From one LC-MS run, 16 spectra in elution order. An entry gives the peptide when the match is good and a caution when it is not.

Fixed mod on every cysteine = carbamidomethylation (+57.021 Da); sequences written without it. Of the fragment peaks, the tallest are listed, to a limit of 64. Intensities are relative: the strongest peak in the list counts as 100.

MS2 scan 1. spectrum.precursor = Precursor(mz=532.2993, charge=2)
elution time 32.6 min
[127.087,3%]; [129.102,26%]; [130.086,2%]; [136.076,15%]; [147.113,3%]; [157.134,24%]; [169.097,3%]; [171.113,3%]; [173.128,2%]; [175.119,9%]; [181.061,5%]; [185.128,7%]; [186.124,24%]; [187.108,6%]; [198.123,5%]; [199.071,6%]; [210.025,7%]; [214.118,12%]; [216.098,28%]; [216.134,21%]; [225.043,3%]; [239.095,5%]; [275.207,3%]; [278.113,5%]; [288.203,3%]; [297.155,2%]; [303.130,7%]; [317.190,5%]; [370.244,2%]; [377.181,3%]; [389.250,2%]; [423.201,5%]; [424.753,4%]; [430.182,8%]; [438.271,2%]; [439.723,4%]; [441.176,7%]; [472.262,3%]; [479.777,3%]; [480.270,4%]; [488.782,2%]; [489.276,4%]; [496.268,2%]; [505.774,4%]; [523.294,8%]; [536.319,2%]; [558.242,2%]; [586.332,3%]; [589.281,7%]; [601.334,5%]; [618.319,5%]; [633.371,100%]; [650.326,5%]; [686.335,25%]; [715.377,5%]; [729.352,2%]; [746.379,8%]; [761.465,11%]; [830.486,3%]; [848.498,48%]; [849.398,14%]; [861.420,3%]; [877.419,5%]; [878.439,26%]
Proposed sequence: SQSKPFTLR
Chance of being right: 99%
Runners-up: none close
PTMs: none
Elemental formula: C47H78N14O14
Annotation: 175.119: y1; 288.203: y2; 389.250: y3; 536.319: y4; 633.371: y5; 317.190: y5^2+; 761.465: y6; 848.498: y7; 424.753: y7^2+; 488.782: y8^2+; 216.098: b2; 303.130: b3; 830.486: y7-H2O; 479.777: y8-H2O^2+; 480.270: y8-NH3^2+; 199.071: b2-NH3; 523.294: precursor-H2O^2+; 198.123: int. SK-H2O; 216.134: int. SK
Likely interfering peptide: STMQELNSR/2 at m/z 533.25, with 489.276: y4; 618.319: y5; 746.379: y6; 877.419: y7

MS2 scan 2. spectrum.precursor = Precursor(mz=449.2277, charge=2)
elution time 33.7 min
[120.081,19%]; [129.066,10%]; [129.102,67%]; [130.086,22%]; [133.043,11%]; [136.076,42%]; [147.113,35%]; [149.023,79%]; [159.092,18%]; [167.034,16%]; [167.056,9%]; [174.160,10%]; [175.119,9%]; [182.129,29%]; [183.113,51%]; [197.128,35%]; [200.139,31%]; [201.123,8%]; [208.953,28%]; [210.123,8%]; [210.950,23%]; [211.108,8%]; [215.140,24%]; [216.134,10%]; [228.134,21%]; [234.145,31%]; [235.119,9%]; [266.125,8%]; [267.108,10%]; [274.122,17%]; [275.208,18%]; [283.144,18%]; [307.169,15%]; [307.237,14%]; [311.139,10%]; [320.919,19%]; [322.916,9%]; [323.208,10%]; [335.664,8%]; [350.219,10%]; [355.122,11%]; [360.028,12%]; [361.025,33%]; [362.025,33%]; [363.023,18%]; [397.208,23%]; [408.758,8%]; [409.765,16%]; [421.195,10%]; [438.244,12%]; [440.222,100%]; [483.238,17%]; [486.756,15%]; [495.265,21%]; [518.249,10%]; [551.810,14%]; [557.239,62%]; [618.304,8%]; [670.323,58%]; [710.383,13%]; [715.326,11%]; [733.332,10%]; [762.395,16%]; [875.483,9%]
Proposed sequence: QVLCYSK
Chance of being right: 95%
Runners-up: none close
PTMs: only the fixed ones
Elemental formula: C39H64N10O12S
Annotation: 147.113: y1; 234.145: y2; 397.208: y3; 557.239: y4; 670.323: y5; 335.664: y5^2+; 228.134: b2; 129.102: y1-H2O; 130.086: y1-NH3; 216.134: y2-H2O; 210.123: b2-H2O; 211.108: b2-NH3; 323.208: b3-H2O; 483.238: b4-H2O; 733.332: b6-H2O; 200.139: a2; 440.222: precursor-H2O^2+; 133.043: imm C(cam); 136.076: imm Y

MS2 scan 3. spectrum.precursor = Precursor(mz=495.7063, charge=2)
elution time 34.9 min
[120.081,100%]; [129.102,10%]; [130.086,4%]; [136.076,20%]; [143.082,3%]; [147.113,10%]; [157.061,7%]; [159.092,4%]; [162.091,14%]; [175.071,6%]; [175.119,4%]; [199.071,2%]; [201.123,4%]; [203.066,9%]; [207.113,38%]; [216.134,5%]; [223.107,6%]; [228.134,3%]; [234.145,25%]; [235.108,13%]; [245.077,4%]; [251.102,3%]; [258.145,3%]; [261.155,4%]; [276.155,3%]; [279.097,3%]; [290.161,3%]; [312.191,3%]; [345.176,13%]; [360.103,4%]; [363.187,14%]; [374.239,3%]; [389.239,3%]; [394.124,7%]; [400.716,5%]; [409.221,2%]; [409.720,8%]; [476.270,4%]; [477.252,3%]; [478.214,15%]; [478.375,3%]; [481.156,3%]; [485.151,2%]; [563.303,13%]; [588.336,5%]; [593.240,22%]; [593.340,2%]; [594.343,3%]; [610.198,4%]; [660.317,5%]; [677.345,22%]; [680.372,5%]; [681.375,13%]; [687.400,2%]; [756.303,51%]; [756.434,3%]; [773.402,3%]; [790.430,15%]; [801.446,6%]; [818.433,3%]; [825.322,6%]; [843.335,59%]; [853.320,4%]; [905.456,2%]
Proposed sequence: FSYDDESK
Chance of being right: 99%
Runners-up: none close
PTMs: none
Elemental formula: C43H59N9O18
Annotation: 147.113: y1; 234.145: y2; 363.187: y3; 478.214: y4; 593.240: y5; 756.303: y6; 843.335: y7; 235.108: b2; 129.102: y1-H2O; 130.086: y1-NH3; 216.134: y2-H2O; 345.176: y3-H2O; 825.322: y7-H2O; 207.113: a2; 223.107: int. SY-CO; 245.077: int. DE; 251.102: int. SY; 279.097: int. YD; 360.103: int. DDE; 394.124: int. YDD; 481.156: int. SYDD; 120.081: imm F; 136.076: imm Y

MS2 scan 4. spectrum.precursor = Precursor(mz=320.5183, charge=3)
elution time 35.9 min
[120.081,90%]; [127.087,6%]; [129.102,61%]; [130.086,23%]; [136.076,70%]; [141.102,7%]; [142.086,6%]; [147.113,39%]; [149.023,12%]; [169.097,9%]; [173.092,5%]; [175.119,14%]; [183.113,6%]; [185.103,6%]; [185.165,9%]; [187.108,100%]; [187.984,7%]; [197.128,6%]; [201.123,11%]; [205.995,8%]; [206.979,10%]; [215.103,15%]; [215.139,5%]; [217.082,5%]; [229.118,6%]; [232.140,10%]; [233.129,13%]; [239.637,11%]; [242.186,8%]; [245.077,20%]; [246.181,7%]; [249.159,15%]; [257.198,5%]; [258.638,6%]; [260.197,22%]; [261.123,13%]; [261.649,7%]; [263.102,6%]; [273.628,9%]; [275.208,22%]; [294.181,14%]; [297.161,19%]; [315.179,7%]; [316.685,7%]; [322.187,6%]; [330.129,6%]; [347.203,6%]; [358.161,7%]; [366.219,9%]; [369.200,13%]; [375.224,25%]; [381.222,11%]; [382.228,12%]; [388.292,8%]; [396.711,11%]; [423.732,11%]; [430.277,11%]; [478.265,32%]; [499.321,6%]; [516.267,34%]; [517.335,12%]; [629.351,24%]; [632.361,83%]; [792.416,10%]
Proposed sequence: LDVDEIKK
Chance of being right: 99%
Runners-up: none close
PTMs: none
Elemental formula: C42H74N10O15
Annotation: 147.113: y1; 275.208: y2; 388.292: y3; 517.335: y4; 632.361: y5; 316.685: y5^2+; 366.219: y6^2+; 423.732: y7^2+; 229.118: b2; 129.102: y1-H2O; 130.086: y1-NH3; 257.198: y2-H2O; 499.321: y4-H2O; 201.123: a2; 330.129: int. DVD; 358.161: int. DEI

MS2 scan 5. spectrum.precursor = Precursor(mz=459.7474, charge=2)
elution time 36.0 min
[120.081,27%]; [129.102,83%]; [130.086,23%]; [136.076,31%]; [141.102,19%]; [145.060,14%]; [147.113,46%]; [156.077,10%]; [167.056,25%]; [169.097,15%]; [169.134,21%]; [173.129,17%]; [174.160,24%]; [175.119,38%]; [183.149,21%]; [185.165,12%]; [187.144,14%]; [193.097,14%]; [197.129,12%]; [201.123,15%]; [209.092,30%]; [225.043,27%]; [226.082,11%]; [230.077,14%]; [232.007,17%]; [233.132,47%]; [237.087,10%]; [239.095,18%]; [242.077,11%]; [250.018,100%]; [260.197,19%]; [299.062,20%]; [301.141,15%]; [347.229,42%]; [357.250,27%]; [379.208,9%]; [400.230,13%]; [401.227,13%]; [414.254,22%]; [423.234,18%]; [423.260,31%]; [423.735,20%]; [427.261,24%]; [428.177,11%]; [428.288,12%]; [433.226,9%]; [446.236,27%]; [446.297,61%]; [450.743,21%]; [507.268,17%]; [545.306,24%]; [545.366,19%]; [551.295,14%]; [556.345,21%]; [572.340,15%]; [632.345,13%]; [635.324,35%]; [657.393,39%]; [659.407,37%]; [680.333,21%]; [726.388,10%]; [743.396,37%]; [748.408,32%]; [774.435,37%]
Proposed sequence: GSDNVVSIK
Chance of being right: 99%
Runners-up: none close
PTMs: none
Elemental formula: C38H67N11O15
Annotation: 147.113: y1; 260.197: y2; 347.229: y3; 446.297: y4; 545.366: y5; 659.407: y6; 774.435: y7; 145.060: b2; 129.102: y1-H2O; 130.086: y1-NH3; 428.288: y4-H2O; 379.208: y7-NH3^2+; 242.077: b3-H2O; 450.743: precursor-H2O^2+

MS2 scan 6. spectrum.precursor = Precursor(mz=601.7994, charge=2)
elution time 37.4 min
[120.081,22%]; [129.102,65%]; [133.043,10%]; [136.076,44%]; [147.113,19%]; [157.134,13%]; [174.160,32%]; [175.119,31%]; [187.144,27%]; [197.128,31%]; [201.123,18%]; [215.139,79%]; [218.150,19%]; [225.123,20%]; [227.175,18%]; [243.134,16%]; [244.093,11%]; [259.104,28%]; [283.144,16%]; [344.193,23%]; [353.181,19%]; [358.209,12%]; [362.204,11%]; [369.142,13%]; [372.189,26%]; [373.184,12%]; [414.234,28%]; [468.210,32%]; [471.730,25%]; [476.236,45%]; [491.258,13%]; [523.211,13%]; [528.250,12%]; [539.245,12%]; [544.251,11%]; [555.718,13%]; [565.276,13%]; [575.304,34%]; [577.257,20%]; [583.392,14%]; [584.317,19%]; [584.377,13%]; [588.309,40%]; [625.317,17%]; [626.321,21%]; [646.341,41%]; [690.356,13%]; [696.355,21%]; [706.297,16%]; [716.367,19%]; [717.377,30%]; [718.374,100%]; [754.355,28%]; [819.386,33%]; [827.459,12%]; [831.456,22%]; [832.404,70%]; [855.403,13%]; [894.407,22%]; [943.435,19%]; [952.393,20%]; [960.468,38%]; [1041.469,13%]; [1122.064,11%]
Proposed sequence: EIQDAAVEEAK
Chance of being right: 99%
Runners-up: none close
PTMs: none
Elemental formula: C50H83N13O21
Annotation: 147.113: y1; 218.150: y2; 476.236: y4; 575.304: y5; 646.341: y6; 717.377: y7; 832.404: y8; 960.468: y9; 243.134: b2; 129.102: y1-H2O; 201.123: y2-NH3; 943.435: y9-NH3; 471.730: y9-H2O^2+; 225.123: b2-H2O; 353.181: b3-H2O; 468.210: b4-H2O; 539.245: b5-H2O; 215.139: a2

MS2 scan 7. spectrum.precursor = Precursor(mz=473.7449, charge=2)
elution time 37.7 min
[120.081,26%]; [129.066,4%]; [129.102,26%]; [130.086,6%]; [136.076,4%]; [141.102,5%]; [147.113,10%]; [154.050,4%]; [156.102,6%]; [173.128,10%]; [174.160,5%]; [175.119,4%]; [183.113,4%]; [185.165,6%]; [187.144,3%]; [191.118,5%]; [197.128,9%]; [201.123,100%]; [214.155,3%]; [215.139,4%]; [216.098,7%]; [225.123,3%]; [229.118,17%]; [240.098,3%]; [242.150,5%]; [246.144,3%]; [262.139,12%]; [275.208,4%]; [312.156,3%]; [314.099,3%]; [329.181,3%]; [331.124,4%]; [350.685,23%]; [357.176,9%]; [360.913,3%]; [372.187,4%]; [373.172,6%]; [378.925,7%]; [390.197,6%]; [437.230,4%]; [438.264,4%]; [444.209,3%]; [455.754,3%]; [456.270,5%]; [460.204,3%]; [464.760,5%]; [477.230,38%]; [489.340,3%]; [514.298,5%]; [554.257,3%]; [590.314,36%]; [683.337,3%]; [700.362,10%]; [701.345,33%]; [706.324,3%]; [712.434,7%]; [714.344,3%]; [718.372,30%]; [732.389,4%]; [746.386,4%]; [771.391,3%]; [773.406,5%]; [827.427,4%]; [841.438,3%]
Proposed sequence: DIQLSQDK
Chance of being right: 98%
Runners-up: none close
PTMs: none
Elemental formula: C39H67N11O16
Annotation: 147.113: y1; 262.139: y2; 390.197: y3; 477.230: y4; 590.314: y5; 718.372: y6; 229.118: b2; 357.176: b3; 129.102: y1-H2O; 130.086: y1-NH3; 372.187: y3-H2O; 373.172: y3-NH3; 460.204: y4-NH3; 700.362: y6-H2O; 701.345: y6-NH3; 350.685: y6-H2O^2+; 201.123: a2; 329.181: a3; 214.155: int. IQ-CO; 216.098: int. SQ; 242.150: int. IQ; 331.124: int. SQD; 444.209: int. LSQD

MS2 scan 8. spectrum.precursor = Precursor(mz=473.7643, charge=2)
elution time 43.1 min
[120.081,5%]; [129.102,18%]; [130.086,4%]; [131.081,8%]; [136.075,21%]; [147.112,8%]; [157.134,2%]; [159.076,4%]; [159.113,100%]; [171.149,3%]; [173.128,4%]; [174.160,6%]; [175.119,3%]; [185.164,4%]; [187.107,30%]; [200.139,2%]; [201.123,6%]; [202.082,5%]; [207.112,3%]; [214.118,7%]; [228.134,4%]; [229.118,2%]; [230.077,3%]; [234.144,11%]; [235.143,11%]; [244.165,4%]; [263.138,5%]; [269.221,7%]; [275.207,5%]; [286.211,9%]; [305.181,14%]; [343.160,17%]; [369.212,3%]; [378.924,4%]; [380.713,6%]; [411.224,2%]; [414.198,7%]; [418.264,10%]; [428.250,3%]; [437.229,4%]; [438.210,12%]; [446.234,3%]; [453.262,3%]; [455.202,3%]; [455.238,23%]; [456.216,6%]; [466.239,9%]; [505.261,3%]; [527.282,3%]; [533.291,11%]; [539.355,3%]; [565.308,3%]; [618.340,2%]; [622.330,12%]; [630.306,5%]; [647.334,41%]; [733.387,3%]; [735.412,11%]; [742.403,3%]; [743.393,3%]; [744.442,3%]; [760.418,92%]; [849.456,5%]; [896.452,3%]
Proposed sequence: SVINDLASK
Chance of being right: 99%
Runners-up: none close
PTMs: none
Elemental formula: C40H71N11O15
Annotation: 147.112: y1; 234.144: y2; 305.181: y3; 418.264: y4; 533.291: y5; 647.334: y6; 760.418: y7; 380.713: y7^2+; 187.107: b2; 129.102: y1-H2O; 130.086: y1-NH3; 201.123: y4-NH3^2+; 630.306: y6-NH3; 742.403: y7-H2O; 743.393: y7-NH3; 159.113: a2; 131.081: int. AS-CO; 159.076: int. AS; 200.139: int. IN-CO; 202.082: int. ND-CO; 228.134: int. IN; 229.118: int. DL; 230.077: int. ND; 343.160: int. IND; 414.198: int. NDLA

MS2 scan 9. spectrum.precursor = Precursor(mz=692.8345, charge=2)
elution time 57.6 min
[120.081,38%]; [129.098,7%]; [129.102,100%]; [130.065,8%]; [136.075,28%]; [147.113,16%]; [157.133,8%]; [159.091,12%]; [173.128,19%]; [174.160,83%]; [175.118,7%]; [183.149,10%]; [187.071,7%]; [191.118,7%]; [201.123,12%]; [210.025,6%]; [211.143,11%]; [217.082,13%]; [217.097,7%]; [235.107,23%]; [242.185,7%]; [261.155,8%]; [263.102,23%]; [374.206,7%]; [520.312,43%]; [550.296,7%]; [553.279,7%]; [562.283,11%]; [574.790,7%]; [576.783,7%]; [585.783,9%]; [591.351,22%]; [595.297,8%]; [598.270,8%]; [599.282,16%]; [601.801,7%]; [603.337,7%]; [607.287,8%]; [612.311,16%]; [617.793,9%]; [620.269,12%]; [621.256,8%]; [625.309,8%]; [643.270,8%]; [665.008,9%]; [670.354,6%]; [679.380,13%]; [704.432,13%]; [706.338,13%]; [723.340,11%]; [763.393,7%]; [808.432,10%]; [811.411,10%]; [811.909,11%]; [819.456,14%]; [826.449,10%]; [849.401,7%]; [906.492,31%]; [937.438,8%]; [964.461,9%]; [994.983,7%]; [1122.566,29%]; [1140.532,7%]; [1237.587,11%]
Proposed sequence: FDSESDIAPYIK
Chance of being right: 99%
Runners-up: none close
PTMs: none
Elemental formula: C63H93N13O22
Annotation: 147.113: y1; 520.312: y4; 591.351: y5; 704.432: y6; 819.456: y7; 906.492: y8; 1122.566: y10; 1237.587: y11; 263.102: b2; 129.102: y1-H2O; 242.185: y2-H2O; 235.107: a2; 374.206: int. PYI; 120.081: imm F; 136.075: imm Y

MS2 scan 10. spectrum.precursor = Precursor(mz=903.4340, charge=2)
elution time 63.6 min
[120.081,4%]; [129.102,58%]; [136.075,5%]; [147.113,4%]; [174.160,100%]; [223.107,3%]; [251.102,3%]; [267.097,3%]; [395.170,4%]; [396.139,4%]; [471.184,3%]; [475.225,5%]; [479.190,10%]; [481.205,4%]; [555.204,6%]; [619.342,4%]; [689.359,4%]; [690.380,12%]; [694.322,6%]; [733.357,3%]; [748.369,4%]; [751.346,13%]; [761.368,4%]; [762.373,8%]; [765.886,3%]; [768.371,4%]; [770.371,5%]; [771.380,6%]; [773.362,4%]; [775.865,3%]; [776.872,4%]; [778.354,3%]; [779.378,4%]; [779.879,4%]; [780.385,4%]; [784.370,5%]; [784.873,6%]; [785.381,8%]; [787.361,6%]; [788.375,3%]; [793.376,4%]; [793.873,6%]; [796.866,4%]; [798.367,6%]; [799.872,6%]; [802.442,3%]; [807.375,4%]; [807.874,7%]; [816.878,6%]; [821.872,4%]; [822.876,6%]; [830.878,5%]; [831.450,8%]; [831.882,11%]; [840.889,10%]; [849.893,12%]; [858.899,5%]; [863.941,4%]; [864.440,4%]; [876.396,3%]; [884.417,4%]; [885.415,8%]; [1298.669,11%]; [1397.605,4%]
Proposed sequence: no peptide assigned

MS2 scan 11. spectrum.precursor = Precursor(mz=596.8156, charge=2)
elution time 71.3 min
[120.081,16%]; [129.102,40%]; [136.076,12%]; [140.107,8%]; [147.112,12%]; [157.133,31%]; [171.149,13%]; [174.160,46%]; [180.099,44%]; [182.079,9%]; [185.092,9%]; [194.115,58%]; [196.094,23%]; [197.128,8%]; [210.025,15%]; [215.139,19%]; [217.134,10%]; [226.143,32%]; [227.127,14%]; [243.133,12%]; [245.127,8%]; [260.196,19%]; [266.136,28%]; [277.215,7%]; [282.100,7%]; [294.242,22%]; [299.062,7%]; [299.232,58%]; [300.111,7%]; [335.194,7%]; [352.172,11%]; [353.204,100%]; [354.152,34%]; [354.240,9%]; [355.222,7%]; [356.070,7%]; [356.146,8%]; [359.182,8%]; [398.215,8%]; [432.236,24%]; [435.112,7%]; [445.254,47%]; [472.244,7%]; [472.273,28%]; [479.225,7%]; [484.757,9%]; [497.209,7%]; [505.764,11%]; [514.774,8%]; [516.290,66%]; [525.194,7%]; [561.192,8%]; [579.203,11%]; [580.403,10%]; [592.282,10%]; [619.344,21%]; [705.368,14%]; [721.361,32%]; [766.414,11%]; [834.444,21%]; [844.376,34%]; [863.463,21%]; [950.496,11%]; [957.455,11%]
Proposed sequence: ELSPFFPDLK
Chance of being right: 98%
Runners-up: none close
PTMs: none
Elemental formula: C58H85N11O16
Annotation: 147.112: y1; 260.196: y2; 472.273: y4; 619.344: y5; 766.414: y6; 863.463: y7; 432.236: y7^2+; 950.496: y8; 243.133: b2; 129.102: y1-H2O; 215.139: a2; 120.081: imm F

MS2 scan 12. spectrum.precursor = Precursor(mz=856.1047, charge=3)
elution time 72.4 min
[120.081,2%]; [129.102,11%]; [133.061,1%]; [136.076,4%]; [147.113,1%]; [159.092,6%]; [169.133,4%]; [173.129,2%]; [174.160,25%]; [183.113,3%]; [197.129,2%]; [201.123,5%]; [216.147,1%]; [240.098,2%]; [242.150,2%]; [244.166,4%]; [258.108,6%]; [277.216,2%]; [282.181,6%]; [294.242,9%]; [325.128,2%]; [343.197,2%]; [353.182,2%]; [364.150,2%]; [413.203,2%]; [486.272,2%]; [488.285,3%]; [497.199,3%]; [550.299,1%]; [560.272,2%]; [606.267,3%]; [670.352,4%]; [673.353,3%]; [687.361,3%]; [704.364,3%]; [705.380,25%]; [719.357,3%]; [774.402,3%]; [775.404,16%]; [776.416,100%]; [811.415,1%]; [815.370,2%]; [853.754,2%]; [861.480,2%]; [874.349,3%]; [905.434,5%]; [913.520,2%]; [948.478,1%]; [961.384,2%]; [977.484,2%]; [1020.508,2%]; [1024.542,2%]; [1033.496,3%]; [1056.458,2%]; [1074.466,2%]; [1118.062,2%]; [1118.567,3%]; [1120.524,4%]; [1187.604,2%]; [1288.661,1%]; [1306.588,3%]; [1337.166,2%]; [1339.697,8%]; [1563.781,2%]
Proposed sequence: none found

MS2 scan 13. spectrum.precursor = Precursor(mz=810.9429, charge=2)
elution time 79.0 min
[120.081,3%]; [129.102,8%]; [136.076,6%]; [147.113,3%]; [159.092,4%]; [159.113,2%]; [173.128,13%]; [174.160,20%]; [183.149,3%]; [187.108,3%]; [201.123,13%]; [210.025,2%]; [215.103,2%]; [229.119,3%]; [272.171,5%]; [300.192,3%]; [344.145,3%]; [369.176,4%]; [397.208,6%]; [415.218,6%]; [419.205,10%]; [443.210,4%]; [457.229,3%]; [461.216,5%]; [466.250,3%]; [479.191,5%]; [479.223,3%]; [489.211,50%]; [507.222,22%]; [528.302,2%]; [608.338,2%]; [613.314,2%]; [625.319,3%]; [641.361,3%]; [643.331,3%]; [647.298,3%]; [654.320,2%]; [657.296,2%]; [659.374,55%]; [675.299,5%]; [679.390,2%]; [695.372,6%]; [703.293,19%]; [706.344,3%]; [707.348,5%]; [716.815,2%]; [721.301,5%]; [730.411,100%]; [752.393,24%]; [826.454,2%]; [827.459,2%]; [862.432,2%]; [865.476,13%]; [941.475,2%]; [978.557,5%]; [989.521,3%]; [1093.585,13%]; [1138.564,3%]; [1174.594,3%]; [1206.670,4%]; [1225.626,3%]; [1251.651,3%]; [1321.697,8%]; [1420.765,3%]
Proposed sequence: SIVDIDLLGSFNTVK
Chance of being right: 98%
Runners-up: none close
PTMs: none
Elemental formula: C73H121N17O24
Annotation: 147.113: y1; 608.338: y5; 695.372: y6; 752.393: y7; 865.476: y8; 978.557: y9; 1093.585: y10; 1206.670: y11; 1321.697: y12; 1420.765: y13; 201.123: b2; 300.192: b3; 415.218: b4; 528.302: b5; 643.331: b6; 129.102: y1-H2O; 397.208: b4-H2O; 625.319: b6-H2O; 173.128: a2; 344.145: int. DID; 443.210: int. VDID; 457.229: int. DIDL; 120.081: imm F

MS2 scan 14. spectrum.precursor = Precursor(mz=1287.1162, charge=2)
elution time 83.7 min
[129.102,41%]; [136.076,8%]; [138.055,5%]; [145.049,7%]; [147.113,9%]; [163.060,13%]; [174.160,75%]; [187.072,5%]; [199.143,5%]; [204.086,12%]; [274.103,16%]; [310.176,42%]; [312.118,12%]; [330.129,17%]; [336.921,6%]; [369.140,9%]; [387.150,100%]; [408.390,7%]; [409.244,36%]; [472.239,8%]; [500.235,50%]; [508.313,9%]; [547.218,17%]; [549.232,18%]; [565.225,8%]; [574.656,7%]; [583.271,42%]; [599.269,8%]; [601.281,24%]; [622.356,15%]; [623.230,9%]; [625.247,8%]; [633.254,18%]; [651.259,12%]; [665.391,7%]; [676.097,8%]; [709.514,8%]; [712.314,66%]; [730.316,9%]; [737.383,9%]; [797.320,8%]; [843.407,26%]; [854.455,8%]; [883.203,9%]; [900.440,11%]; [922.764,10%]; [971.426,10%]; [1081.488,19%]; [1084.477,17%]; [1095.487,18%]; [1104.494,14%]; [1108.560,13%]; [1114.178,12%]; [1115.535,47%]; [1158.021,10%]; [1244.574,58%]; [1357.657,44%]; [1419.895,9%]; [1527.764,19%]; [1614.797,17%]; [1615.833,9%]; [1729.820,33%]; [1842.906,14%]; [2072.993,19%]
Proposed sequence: no peptide assigned

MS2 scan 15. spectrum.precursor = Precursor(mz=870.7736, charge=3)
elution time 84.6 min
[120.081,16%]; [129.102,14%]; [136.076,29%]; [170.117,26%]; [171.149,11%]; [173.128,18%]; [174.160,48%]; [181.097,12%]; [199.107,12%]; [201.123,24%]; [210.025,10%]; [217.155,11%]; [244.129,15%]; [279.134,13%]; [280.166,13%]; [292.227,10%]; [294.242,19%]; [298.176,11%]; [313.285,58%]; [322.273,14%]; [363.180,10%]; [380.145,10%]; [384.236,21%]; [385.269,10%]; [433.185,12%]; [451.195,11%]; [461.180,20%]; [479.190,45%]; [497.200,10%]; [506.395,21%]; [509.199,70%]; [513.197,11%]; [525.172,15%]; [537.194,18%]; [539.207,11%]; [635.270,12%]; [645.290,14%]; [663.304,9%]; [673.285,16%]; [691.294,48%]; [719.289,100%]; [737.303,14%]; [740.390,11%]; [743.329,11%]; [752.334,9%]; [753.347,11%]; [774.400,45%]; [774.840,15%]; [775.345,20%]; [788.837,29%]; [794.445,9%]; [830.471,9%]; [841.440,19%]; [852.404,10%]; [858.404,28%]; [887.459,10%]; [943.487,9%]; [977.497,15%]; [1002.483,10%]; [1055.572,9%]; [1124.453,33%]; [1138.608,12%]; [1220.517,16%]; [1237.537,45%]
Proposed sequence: no confident match

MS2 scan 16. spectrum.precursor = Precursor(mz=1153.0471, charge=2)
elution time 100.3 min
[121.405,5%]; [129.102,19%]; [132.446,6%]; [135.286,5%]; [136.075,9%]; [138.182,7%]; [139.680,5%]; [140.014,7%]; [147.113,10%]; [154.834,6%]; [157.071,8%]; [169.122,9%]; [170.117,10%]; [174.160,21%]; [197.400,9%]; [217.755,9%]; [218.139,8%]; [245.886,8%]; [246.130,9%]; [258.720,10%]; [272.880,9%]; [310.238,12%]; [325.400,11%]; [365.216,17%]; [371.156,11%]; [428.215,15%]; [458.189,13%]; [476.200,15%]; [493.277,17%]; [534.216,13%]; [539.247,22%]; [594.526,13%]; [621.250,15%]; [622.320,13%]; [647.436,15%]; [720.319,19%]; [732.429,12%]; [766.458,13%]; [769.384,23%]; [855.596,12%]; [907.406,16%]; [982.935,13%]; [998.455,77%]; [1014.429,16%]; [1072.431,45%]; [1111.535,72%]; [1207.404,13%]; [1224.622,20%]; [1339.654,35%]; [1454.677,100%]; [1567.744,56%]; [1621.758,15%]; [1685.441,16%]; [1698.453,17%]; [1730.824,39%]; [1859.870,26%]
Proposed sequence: VSTGTEYIDDIINDFEQAFK
Chance of being right: 99%
Runners-up: none close
PTMs: none
Elemental formula: C103H153N23O37
Annotation: 147.113: y1; 365.216: y3; 493.277: y4; 622.320: y5; 769.384: y6; 998.455: y8; 1111.535: y9; 1224.622: y10; 1339.654: y11; 1454.677: y12; 1567.744: y13; 1730.824: y14; 1859.870: y15; 129.102: y1-H2O; 428.215: b5-H2O; 720.319: b7-H2O; 136.075: imm Y

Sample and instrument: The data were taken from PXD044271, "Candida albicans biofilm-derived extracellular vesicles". The sample analysed here came from Candida albicans. Proteomic identification of proteins carried by extracellular vesicles isolated from 48-h biofilms of Candida albicans, used to study the vesicles' roles in caspofungin tolerance, biofilm detachment and proteolytic activity. The deposited run covers vesicles from strain SC5314. Conditions of this sample: strain: SC5314; material: biofilm-derived extracellular vesicles; medium: RPMI 1640 with HEPES; time: 48 h biofilm growth. Digestion: trypsin. Spectra from Q Exactive HF.